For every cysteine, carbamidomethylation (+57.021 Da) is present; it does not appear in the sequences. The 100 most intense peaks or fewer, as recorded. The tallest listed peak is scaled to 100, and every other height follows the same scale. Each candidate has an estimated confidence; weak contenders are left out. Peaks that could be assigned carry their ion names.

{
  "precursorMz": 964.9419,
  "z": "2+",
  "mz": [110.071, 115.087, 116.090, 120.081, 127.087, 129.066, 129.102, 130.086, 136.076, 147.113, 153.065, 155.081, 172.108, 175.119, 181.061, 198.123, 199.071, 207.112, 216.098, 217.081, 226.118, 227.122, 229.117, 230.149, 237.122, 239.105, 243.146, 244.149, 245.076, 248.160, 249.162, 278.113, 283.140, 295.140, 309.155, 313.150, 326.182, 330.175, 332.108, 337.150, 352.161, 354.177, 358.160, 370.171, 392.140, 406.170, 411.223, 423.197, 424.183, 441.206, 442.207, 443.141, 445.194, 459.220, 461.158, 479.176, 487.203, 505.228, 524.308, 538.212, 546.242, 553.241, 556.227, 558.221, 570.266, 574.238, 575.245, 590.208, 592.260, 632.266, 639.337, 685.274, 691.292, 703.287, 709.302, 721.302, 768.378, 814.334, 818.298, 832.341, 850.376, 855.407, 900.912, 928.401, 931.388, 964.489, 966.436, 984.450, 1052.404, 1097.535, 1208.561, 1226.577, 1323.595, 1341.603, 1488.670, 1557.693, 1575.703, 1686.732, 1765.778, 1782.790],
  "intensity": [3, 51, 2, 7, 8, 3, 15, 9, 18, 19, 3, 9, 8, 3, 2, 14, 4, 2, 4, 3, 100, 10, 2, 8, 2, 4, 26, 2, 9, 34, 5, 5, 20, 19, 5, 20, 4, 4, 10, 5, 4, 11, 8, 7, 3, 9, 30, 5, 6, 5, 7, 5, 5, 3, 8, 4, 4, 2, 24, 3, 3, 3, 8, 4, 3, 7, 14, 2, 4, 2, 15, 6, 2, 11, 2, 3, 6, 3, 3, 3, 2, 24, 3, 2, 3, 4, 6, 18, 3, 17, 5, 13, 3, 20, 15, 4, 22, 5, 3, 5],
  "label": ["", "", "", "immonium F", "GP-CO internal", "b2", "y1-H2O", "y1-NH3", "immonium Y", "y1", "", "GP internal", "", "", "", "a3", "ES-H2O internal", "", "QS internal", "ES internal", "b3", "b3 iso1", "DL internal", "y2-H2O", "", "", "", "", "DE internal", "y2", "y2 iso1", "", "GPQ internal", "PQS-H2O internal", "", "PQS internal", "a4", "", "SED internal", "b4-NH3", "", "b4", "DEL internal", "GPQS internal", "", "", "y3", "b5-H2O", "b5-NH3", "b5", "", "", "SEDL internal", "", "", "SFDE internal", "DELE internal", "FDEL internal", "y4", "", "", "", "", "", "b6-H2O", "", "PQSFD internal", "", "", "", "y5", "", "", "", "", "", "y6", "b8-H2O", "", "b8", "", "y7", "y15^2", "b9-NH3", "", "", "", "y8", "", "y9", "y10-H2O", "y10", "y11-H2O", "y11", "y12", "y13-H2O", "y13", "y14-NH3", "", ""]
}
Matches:
1. AGPQSFDELESEDLYTK (prob. 99%)
Chemical formula: C84H125N19O33 | Matched intensity: 72% | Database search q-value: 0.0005 | Order not fixed by the main ion series: A1-G2

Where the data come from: Species in the dataset: Spodoptera frugiperda and Trichoplusia ni. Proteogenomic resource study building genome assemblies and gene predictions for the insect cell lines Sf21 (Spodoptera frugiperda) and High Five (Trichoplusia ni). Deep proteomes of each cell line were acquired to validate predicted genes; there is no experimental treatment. Recorded for this sample: strain: Sf21; material: cells; extract: tryptic peptides, high pH reversed-phase prefractionated; method: MaxQuant Andromeda peak list, HCD FTMS. Protein cleavage by trypsin. Peaks come from MaxQuant's processed lists, in which most multiply charged fragments are given as 1+.